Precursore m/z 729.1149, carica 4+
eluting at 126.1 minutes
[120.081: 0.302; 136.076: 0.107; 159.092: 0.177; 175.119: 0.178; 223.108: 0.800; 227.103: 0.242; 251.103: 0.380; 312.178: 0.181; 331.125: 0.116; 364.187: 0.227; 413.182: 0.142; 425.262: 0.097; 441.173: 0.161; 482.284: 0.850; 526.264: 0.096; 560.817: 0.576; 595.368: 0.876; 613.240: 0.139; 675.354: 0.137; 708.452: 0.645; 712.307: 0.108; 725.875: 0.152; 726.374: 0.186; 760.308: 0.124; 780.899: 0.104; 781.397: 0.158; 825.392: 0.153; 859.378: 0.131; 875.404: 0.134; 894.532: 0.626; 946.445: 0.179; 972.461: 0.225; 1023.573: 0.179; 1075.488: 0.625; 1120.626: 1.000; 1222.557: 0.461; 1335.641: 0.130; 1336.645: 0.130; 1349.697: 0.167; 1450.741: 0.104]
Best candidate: SYLVGSHMAEFLQTGGDPEWLLGLHR
Probability: 99%
Alternative assignments: nothing close
Calculated mass: 2912.4279 Da
Precursor mass error: +0.9 ppm
Cleavages seen: 18 of 25
Source protein: Sestrin-2 (SESN2, P58004)
Position in protein: 126-151
Neutral mass: 2912.430 Da
Termini: one end was not made by the enzyme
Order not fixed by the main ion series: S1-Y2, V4-M8, G15-D17
Peak annotations: 120.081: F immonium, 136.076: Y immonium, 159.092: W immonium, 175.119: y1, 223.108: a2, 227.103: PE internal, 251.103: b2, 312.178: y2, 331.125: TGGD internal, 364.187: b3, 413.182: PEW internal, 425.262: y3, 482.284: y4, 526.264: PEWL internal, 560.817: y9^2, 595.368: y5, 675.354: y12^2, 708.452: y6, 725.875: y13^2, 726.374: y13^2 M+1, 780.899: y14-H2O^2, 781.397: y14-NH3^2, 875.404: b8, 894.532: y7, 946.445: b9, 1023.573: y8, 1075.488: b10, 1120.626: y9, 1222.557: b11, 1335.641: b12, 1336.645: b12 M+1, 1349.697: y12, 1450.741: y13

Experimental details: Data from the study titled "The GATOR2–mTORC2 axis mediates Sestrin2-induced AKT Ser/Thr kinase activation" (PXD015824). The analysed material came from Homo sapiens. The sample: strain: HepG2; material: cell lysate; extract: anti-Flag pull-down; time: 24 h after adenovirus. The digestion used trypsin. Precursors were fragmented using HCD; instrument: Orbitrap Fusion.